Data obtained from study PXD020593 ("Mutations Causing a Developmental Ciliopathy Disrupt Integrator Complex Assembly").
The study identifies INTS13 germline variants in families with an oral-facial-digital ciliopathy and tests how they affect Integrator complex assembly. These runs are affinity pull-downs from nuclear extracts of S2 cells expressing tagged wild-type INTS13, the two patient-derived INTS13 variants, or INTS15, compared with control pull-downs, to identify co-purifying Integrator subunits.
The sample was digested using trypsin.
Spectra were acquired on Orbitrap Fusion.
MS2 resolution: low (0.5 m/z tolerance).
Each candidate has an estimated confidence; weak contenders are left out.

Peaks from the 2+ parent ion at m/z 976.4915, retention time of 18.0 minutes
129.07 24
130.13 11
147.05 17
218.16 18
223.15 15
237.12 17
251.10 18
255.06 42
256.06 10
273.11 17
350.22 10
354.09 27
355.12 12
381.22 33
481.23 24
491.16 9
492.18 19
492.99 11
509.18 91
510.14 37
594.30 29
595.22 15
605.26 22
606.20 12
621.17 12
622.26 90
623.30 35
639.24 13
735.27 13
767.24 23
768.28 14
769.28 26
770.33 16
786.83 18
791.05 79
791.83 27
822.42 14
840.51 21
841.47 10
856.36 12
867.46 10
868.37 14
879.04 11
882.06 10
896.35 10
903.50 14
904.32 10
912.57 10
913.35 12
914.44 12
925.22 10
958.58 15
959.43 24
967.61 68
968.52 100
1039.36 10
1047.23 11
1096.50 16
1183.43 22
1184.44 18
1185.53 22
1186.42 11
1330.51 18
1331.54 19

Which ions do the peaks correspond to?
147.05 -> y1 | 218.16 -> y2 | 381.22 -> y3 | 639.24 -> y5 | 767.24 -> y6 | 896.35 -> y7 | 1096.50 -> y9 | 1183.43 -> y10 | 1330.51 -> y11 | 791.05 -> y13++ | 840.51 -> y14++ | 273.11 -> b3 | 509.18 -> b5 | 622.26 -> b6 | 769.28 -> b7 | 856.36 -> b8 | 1185.53 -> b11 | 903.50 -> b16++ | 129.07 -> y1-H2O | 621.17 -> y5-H2O | 255.06 -> b3-H2O | 354.09 -> b4-H2O | 491.16 -> b5-H2O | 605.26 -> b6-NH3 | 1039.36 -> b10-NH3 | 481.23 -> a5 | 594.30 -> a6 | 492.18 -> b5-NH3 or y4-H2O | 967.61 -> prec-H2O++ | 623.30 -> b6 M+1 | 768.28 -> y6 M+1 | 770.33 -> b7 M+1 | 1184.44 -> y10 M+1 | 1186.42 -> b11 M+1 | 1331.54 -> y11 M+1

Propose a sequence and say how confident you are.
NGTVHIFSSIEKEEYAK
Assignment confidence: 0.99

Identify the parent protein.
FACT complex subunit Ssrp1 (Ssrp, Q05344, Drosophila melanogaster), residues 397 to 413.

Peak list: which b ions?
b3, b5, b6, b7, b8, b11 and b16.

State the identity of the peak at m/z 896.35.
The ion y7 accounts for m/z 896.35: the last 7 residues (EKEEYAK), charge 1+.

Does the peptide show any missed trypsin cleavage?
missed=1; after K12.